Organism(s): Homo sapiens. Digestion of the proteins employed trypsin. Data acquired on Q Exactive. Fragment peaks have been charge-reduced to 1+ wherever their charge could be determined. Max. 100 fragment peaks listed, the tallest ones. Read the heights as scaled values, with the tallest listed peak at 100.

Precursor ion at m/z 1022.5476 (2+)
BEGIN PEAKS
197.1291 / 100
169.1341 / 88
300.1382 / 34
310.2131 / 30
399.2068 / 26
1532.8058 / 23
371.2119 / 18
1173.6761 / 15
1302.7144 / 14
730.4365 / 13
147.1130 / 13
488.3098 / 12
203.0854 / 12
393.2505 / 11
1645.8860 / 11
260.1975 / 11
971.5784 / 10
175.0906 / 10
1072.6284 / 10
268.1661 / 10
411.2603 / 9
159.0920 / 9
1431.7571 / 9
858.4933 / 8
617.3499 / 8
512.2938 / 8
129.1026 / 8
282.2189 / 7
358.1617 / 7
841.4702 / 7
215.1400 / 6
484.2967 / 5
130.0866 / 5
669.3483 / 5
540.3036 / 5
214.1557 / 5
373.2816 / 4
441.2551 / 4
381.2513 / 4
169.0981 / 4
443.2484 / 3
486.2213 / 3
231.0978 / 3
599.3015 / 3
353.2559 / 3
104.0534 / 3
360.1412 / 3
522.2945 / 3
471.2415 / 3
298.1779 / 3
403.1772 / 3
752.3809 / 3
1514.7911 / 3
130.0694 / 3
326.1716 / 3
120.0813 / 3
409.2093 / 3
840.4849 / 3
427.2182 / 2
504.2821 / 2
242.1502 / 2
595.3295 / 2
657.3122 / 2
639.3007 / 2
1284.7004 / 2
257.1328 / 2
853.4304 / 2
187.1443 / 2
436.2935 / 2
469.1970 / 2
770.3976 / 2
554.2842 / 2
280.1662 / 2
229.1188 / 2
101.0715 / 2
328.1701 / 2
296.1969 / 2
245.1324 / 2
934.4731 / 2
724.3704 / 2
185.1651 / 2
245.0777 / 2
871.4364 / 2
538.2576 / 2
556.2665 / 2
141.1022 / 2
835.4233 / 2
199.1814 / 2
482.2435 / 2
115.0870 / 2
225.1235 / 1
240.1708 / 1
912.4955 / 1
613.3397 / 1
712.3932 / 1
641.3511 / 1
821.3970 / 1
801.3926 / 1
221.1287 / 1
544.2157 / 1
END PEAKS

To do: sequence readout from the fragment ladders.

The precursor's neutral mass is 2043.081 Da, given m/z 1022.5476 and charge 2+.

y ions read from the C-terminal end; the starting point is water plus a proton (19.018):
y1 147.1130: +128.0952 = K
y2 260.1975: +113.0845 = L/I
y3 373.2816: +113.0841 = L/I
y4 488.3098: +115.0282 = D
y5 617.3499: +129.0401 = E
y6 730.4365: +113.0866 = L/I
y7 858.4933: +128.0568 = Q
y8 971.5784: +113.0851 = L/I
y9 1072.6284: +101.0500 = T
y10 1173.6761: +101.0477 = T
y11 1302.7144: +129.0383 = E
y12 1431.7571: +129.0427 = E
y13 1532.8058: +101.0487 = T
y14 1645.8860: +113.0802 = L/I
Last y ion to MH+: 398.20 = a gap of unknown composition

Here is the b series, read from the N-terminus and starting from a proton (1.007):
b2 203.0854: +202.0781 = a gap (could be A + M, or D + S, or T + T, in either order)
b3 300.1382: +97.0528 = P
b4 399.2068: +99.0686 = V
b5 512.2938: +113.0870 = L/I
b6 613.3397: +101.0459 = T

Sequence with mass gaps: [202.0781 Da]PVLTEETTLQLEDLLK. L is written for L/I.

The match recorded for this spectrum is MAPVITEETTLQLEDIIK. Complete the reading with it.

MA weighs 202.078, for the gap of 202.0781.
Whole peptide: calculated 2043.081 Da, measured 2043.081.

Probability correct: 99%
Annotated peaks:
147.1130 → y1
260.1975 → y2
373.2816 → y3
488.3098 → y4
617.3499 → y5
730.4365 → y6
858.4933 → y7
971.5784 → y8
1072.6284 → y9
1173.6761 → y10
1302.7144 → y11
1431.7571 → y12
1532.8058 → y13
1645.8860 → y14
203.0854 → b2
300.1382 → b3
399.2068 → b4
512.2938 → b5
613.3397 → b6
129.1026 → y1-H2O
130.0866 → y1-NH3
840.4849 → y7-H2O
841.4702 → y7-NH3
1284.7004 → y11-H2O
1514.7911 → y13-H2O
595.3295 → b6-H2O
724.3704 → b7-H2O
175.0906 → a2
371.2119 → a4
484.2967 → a5
268.1661 → internal APV
310.2131 → internal PVI
358.1617 → internal LED
360.1412 → internal TEE
381.2513 → internal APVI
411.2603 → internal PVIT
443.2484 → internal VITE
486.2213 → internal QLED
540.3036 → internal PVITE
669.3483 → internal PVITEE
101.0715 → Imm-Q
104.0534 → Imm-M